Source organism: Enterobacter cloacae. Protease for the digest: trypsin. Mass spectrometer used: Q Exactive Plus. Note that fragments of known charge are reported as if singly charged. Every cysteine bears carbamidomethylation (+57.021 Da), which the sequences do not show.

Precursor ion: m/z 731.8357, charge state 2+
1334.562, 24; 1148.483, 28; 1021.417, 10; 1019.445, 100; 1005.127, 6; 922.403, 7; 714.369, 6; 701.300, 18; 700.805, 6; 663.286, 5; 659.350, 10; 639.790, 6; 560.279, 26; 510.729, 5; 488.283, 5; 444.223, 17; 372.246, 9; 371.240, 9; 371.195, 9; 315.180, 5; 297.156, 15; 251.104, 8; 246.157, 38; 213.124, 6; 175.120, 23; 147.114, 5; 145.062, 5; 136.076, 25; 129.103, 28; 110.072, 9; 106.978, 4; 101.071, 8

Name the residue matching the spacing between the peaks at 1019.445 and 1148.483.
For a gap of 129.038, the match is glutamate (E), with residue mass 129.043.

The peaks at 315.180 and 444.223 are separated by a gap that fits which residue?
Subtraction gives 129.043, which matches the residue mass of glutamate (E) (129.043).

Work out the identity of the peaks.
175.120 -> y1, 315.180 -> b2, 444.223 -> b3, 663.286 -> y5, 922.403 -> y8, 1019.445 -> y9, 1148.483 -> y10, 1334.562 -> y11

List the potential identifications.
KWEPGMAEEETR
Probability correct: 0.99

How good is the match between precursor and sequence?
Error +0.7 ppm vs. calculated m/z 731.8352.